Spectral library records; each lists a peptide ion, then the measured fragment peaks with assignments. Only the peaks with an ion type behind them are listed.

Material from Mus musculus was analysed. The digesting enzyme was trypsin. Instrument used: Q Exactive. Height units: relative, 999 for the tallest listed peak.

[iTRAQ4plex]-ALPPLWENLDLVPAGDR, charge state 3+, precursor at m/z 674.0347
102.055	96	immonium E
145.108	157	intact tag
158.092	89	y1-NH3
159.092	883	immonium W
169.097	88	internal PA
175.119	675	y1
201.123	186	internal LD-CO
226.082	86	internal EN-H2O
228.134	157	internal NL
229.118	81	internal LD
244.092	85	internal EN
272.135	112	y2-H2O
308.196	242	internal LPP
316.129	89	internal WE
329.230	339	b2
341.144	99	internal PAGD
418.205	100	y4
426.283	194	b3
494.274	102	internal PPLW
498.230	239	y5-NH3
515.257	999	y5
608.424	193	a5
614.322	311	y6
623.317	115	internal PPLWE
636.420	755	b5
727.409	417	y7
822.494	82	b6
842.437	530	y8
951.539	82	b7
955.521	101	y9
1069.568	127	y10
Posterior probability: 99%